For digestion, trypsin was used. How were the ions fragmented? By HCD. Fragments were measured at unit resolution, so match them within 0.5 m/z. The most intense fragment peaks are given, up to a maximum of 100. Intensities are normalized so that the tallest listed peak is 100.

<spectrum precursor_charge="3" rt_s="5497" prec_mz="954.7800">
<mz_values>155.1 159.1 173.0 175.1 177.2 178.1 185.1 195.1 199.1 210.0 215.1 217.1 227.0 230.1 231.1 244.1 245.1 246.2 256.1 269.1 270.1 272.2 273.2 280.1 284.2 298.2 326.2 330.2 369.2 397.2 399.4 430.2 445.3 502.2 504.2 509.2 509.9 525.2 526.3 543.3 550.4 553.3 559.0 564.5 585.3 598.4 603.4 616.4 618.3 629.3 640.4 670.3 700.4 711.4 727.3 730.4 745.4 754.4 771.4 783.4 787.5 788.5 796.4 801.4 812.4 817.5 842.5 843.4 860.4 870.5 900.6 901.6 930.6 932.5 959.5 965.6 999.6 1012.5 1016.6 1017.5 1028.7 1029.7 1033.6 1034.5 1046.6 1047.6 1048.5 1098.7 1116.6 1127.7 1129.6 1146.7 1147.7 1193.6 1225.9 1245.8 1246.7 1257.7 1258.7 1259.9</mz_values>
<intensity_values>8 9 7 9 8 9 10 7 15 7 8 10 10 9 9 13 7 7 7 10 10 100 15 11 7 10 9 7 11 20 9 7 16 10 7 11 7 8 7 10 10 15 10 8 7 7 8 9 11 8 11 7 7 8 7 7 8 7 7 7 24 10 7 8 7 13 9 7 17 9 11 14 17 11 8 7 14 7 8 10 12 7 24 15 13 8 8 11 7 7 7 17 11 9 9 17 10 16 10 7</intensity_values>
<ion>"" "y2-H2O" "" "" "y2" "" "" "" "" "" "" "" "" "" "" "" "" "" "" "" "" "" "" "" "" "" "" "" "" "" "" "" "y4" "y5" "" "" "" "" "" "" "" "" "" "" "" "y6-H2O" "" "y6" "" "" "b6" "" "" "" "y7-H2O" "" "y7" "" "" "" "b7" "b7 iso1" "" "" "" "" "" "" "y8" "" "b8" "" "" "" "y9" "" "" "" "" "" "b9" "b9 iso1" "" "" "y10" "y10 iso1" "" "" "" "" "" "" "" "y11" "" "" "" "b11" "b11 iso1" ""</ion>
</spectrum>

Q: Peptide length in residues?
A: 26 residues in total.

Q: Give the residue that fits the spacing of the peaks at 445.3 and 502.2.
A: The match is glycine (G): gap 56.9, residue mass 57.0.

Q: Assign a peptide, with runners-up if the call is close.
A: KDPEGLFLQDNIVAEFSVDENGHMSA
Assignment confidence: 0.99
Competing matches: none

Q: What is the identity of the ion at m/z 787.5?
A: m/z 787.5 represents b7, namely the first 7 residues (KDPEGLF), charge 1+.